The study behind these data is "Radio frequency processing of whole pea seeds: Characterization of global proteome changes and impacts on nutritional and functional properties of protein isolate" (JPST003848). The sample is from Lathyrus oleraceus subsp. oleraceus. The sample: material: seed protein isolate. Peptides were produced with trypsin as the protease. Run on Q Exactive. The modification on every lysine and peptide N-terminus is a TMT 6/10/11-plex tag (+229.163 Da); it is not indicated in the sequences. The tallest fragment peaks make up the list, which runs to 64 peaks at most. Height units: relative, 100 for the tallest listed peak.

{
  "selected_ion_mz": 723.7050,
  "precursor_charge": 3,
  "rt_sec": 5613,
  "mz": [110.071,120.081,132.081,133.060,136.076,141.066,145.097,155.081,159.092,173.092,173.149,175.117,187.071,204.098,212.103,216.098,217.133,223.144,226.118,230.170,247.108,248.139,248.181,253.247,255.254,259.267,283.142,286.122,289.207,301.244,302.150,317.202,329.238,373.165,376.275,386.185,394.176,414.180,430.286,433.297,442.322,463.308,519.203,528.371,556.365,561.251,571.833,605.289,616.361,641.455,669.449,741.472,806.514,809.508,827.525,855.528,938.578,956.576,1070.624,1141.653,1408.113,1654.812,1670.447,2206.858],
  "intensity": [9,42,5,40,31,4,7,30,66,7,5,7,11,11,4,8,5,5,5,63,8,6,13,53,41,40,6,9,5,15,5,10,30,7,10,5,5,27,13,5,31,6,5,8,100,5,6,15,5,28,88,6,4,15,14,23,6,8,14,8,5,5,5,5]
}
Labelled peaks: b3 at 556.365 | b4 at 669.449 | immonium W at 159.092 | intact tag at 230.170 | immonium F at 120.081 | y1 at 133.060 | b2 at 442.322 | immonium Y at 136.076 | b1 at 329.238 | internal PG at 155.081 | a4 at 641.455 | internal PGMQ at 414.180 | b5 at 855.528 | a1 at 301.244 | b7 at 1070.624 | y2 at 204.098 | y2-NH3 at 187.071 | internal PGM at 286.122 | a3 at 528.371 | b8 at 1141.653 | b6 at 956.576 | internal TN at 216.098 | internal TA-CO at 145.097 | internal TA at 173.092 | internal NAP at 283.142 | internal PGMQF at 561.251 | internal APG at 226.118
Top candidate: VLNLWTNAPGMQFYTAN (confidence 99%)
Modifications: only the fixed ones
Chemical formula: C97[13C]4H150N23[15N]O27S
Theoretical neutral mass: 2168.0928 Da
Mass error: +0.2 ppm
Matched intensity: 66%
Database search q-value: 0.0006
Species: Pisum sativum
Order taken from the database: P9-T15